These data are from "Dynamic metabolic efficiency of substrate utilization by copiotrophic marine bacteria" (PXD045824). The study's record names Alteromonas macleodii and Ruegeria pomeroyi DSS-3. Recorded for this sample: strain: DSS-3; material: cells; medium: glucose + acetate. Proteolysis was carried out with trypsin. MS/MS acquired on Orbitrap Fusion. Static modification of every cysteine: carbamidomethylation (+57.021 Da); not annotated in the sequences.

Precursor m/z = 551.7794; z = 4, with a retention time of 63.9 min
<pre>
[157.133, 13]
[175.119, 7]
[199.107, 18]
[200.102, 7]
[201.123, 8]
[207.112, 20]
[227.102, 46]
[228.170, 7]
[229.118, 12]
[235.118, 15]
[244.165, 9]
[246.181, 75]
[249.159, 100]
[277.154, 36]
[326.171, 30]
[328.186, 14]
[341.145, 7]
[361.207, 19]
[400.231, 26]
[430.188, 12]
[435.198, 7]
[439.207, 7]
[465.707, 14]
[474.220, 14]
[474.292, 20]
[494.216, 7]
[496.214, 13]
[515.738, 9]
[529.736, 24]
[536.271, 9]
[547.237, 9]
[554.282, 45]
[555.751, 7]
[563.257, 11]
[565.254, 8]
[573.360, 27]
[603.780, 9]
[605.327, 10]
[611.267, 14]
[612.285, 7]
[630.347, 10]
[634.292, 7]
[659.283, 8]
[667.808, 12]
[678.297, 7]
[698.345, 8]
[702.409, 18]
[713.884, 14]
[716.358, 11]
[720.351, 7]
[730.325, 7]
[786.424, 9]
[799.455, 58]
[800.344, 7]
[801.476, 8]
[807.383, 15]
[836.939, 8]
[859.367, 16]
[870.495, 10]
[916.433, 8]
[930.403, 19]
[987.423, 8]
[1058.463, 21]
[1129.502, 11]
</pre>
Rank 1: IYAGTEHPHEAQAPEVLDVK
Confidence: 90%
Mods: none
Formula: C98H150N26O32
Calculated mass: 2203.0909 Da
Explained intensity: 60%
From protein: Large ribosomal subunit protein uL13 (rplM, Q5LSS5)
Protein's organism: Ruegeria pomeroyi
Precursor neutral mass: 2203.088 Da
Annotation: internal PE-CO (199.107) | internal AQ (200.102) | internal EV-CO (201.123) | internal PE (227.102) | y2-H2O (228.170) | internal EV (229.118) | internal HP (235.118) | y2 (246.181) | a2 (249.159) | b2 (277.154) | internal PEV (326.171) | internal VLD (328.186) | y3 (361.207) | y7++ (400.231) | internal PHEA (435.198) | y4 (474.292) | internal PEVLD (554.282) | internal PHEAQ (563.257) | y5 (573.360) | b11++ (603.780) | internal PHEAQA (634.292) | b12++ (667.808) | y6 (702.409) | y7 (799.455) | y8 (870.495)